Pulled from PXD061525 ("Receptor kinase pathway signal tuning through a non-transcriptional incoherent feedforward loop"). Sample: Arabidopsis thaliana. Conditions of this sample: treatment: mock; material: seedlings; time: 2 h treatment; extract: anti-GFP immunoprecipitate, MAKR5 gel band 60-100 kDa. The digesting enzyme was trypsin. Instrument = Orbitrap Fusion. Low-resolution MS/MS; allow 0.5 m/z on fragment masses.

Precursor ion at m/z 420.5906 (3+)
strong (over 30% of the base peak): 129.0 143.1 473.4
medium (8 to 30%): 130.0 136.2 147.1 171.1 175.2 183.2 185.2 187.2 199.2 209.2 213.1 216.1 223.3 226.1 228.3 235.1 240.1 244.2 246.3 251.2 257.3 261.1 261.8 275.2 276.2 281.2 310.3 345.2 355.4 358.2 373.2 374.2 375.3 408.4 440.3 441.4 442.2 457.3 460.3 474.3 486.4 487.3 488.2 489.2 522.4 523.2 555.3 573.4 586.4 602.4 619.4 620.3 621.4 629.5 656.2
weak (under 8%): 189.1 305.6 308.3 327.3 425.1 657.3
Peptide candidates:
* DKESLTLVVKK | near certain
PTMs: none | Elemental formula: C56H102N14O18 | Calculated monoisotopic mass: 1258.7497 Da | Precursor mass error: +0.3 ppm | Explained intensity: 28% | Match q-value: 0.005 | Neutral mass: 1258.750 Da
Assigned peaks: 129.0 y1-H2O, 147.1 y1, 226.1 b2-H2O, 244.2 b2, 275.2 y2, 345.2 a3, 373.2 b3, 374.2 y3, 460.3 b4, 473.4 y4, 474.3 y4 isotope, 586.4 y5